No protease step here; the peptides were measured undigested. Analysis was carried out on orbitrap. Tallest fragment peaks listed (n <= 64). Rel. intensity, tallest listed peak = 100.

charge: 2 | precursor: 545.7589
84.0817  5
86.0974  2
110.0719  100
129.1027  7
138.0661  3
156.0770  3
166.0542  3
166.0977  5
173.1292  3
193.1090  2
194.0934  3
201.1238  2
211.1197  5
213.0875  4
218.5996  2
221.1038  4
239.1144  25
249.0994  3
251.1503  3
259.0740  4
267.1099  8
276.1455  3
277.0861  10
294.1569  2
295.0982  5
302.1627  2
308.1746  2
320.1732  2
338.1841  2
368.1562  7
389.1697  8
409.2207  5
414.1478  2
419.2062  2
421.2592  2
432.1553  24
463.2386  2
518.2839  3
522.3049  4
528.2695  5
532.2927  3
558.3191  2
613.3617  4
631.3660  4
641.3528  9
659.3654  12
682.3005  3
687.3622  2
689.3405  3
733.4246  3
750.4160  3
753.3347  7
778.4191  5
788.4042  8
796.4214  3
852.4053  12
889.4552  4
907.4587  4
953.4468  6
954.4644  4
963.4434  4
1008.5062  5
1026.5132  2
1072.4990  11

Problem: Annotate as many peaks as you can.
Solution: 166.05 [y1] | 295.10 [y2] | 432.16 [y3] | 682.30 [y5] | 753.33 [y6] | 852.41 [y7] | 953.45 [y8] | 239.11 [b2] | 338.18 [b3] | 409.22 [b4] | 659.37 [b6] | 796.42 [b7] | 463.24 [b8++] | 277.09 [y2-H2O] | 368.16 [y3-CH4SO] | 414.15 [y3-H2O] | 689.34 [y6-CH4SO] | 788.40 [y7-CH4SO] | 889.46 [y8-CH4SO] | 221.10 [b2-H2O] | 320.17 [b3-H2O] | 528.27 [b5-H2O] | 641.35 [b6-H2O] | 778.42 [b7-H2O] | 907.46 [b8-H2O] | 211.12 [a2] | 631.37 [a6] | 173.13 [int(TV-CO)] | 201.12 [int(TV)] | 249.10 [int(HE-H2O)] | 251.15 [int(HI)] | 267.11 [int(HE)] | 308.17 [int(VAH)] | 421.26 [int(VAHI)] | 86.10 [imm. L/I] | 110.07 [imm. H]

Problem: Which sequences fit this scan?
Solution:
* HTVAHIHEM[+15.9949] (0.99)

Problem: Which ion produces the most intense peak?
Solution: m/z 110.0719 = imm. H; the immonium ion of histidine.